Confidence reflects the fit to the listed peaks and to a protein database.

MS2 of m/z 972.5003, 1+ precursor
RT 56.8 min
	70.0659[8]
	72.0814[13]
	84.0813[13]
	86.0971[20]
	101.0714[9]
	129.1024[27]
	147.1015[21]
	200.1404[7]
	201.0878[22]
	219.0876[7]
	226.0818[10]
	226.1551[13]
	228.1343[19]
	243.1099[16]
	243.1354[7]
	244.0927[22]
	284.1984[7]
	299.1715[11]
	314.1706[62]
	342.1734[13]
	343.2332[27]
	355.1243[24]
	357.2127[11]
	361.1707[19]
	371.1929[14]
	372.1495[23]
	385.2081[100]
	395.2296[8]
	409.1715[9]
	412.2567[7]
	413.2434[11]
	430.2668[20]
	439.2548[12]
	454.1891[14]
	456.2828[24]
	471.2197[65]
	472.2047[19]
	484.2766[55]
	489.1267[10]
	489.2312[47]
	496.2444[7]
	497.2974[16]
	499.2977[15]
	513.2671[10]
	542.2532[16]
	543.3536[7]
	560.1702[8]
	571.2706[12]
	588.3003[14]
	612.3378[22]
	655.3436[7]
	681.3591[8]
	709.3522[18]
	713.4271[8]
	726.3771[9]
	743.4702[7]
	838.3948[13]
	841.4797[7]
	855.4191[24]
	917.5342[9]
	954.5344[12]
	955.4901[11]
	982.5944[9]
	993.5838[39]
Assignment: AELAVQNEV [99%]
PTMs: none; Error: +0.7 ppm; Protein's organism: Homo sapiens
Labelled peaks: imm V = 72.08, imm L/I = 86.10, imm Q = 101.07, int VQ-CO = 200.14, b2 = 201.09, int NE-H2O = 226.08, int VQ = 228.13, int QN = 243.11, int EL = 243.14, int NE = 244.09, int LAV = 284.20, int AVQ = 299.17, b3 = 314.17, a4 = 357.21, y3 = 361.17, int QNE = 372.15, b4 = 385.21, int LAVQ = 412.26, a5 = 456.28, y4-H2O = 471.22, y4-NH3 = 472.20, b5 = 484.28, y4 = 489.23, y5-NH3 = 571.27, y5 = 588.30, b6 = 612.34, b7-NH3 = 709.35, b7 = 726.38, b8-NH3 = 838.39, b8 = 855.42
Probably co-isolated: VESIISPKV, charge 1, m/z 971.58; its peaks: y3 = 343.23, y4 = 430.27, y5 = 543.35, y7 = 743.47

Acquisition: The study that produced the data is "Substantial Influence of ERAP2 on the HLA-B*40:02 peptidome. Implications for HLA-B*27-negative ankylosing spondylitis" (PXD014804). The analysed material came from Homo sapiens. Recorded for this sample: strain: HMy2.C1R transfected with HLA-B*40:02; material: B lymphoblastoid cells; extract: HLA class I-bound peptides (W6/32 immunoaffinity, acid elution). Digestion protocol: none (no protease). Fragmentation was carried out by HCD, with Q Exactive as the instrument.